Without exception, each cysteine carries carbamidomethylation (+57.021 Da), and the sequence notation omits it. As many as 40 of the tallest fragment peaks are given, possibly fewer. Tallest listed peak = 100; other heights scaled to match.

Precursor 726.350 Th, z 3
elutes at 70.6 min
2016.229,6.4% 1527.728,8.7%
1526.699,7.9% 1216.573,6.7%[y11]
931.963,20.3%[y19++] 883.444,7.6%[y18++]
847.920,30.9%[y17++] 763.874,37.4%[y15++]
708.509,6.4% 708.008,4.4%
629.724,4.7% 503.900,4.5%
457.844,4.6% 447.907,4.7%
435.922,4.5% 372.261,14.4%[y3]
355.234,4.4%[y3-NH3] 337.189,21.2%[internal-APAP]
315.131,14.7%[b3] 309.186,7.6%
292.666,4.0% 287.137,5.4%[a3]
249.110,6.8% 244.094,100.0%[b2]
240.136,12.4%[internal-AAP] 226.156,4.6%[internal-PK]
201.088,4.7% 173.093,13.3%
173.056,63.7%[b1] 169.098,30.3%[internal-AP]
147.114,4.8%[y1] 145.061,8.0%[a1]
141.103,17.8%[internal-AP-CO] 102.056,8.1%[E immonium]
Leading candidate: (+43.01)-EAAPAPAPAAADDDEEVAAPKK [uncertain]
Measured neutral mass: 2176.028 Da

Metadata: Taxonomy: Marchantia polymorpha. Proteolytic enzyme: trypsin. Setup: Q Exactive, HCD.